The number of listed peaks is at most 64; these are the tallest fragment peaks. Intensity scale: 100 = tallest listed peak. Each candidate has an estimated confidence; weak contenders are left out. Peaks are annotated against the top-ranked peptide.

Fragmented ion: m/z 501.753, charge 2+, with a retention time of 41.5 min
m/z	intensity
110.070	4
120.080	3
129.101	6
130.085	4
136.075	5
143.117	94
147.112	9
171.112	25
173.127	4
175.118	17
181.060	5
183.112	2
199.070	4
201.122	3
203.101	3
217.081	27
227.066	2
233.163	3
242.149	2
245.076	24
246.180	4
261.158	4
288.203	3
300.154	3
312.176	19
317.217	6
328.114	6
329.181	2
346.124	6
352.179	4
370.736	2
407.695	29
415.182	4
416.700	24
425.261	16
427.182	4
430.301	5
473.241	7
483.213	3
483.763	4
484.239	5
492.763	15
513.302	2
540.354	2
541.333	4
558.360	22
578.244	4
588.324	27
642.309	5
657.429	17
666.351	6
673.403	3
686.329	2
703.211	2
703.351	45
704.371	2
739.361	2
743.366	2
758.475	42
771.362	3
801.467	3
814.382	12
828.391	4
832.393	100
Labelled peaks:
| m/z | ion |
|---|---|
| 175.12 | y1 +R |
| 312.18 | y2 +H |
| 425.26 | y3 +I |
| 588.32 | y4 +Y |
| 703.35 | y5 +D |
| 352.18 | y5^2 |
| 832.39 | y6 +E |
| 416.70 | y6^2 |
| 473.24 | y7^2 +I |
| 171.11 | b2 +GI |
| 300.15 | b3 +E |
| 415.18 | b4 +D |
| 578.24 | b5 +Y |
| 828.39 | b7 +IH |
| 686.33 | y5-17 |
| 814.38 | y6-18 |
| 407.70 | y6-18^2 |
| 143.12 | a2 |
| 217.08 | internal ED-28 |
| 227.07 | internal ED-18 |
| 245.08 | internal ED |
| 110.07 | imm(H) |
| 136.08 | imm(Y) |
Sequences that fit:
1. GIEDYIHR - confident, 99%
Mods: none
Elemental formula: C44H67N13O14
Calculated mass: 1001.4930 Da
Explained intensity: 68%
Bonds covered: 7 of 7
Observed mass: 1001.491 Da

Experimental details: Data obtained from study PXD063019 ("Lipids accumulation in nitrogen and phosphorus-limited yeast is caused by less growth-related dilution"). Species listed for the study: Yarrowia lipolytica and Rhodotorula toruloides. The sample: strain: IFO0880; material: cells; method: label-free data-dependent acquisition, Orbitrap Fusion Lumos. The digesting enzyme was trypsin. The fragments were produced by HCD.